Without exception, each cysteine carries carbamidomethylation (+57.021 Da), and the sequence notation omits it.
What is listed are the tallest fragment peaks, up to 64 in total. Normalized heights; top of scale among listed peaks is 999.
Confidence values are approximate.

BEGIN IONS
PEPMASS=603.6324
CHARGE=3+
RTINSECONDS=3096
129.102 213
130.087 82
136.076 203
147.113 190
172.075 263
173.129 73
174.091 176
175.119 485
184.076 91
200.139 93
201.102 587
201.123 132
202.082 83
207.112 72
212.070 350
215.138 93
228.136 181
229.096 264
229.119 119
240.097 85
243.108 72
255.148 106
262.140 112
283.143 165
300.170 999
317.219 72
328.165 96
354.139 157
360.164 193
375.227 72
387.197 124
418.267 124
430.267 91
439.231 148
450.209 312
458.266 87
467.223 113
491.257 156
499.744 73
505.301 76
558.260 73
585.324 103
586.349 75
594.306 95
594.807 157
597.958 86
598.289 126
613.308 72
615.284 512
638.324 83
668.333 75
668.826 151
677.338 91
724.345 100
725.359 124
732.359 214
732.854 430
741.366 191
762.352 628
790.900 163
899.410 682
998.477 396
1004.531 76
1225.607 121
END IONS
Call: [Acetyl]-WVQQNIVHFGGNPDR, 0.80
Assigned peaks:
- y1, 175.119
- y3, 387.197
- y5, 558.260
- y6, 615.284
- y7, 762.352
- y8, 899.410
- y8^2+, 450.209
- y9, 998.477
- y9^2+, 499.744
- y11, 1225.607
- y11^2+, 613.308
- y12^2+, 677.338
- y13^2+, 741.366
- y14^2+, 790.900
- b1, 229.096
- b2, 328.165
- y12-H2O^2+, 668.333
- y12-NH3^2+, 668.826
- y13-H2O^2+, 732.359
- y13-NH3^2+, 732.854
- a1, 201.102
- a2, 300.170
- parent-NH3^3+, 597.958
- int VQ-CO, 200.139
- int VQ, 228.136
- int QN, 243.108
- parent-NH3^3+ M+1, 598.289

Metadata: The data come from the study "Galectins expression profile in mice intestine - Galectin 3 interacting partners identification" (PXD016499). The analysed material came from Mus musculus. Sample details: strain: C57BL/6; material: jejunum enterocytes. The enzyme used for digestion was trypsin. Fragmented using HCD.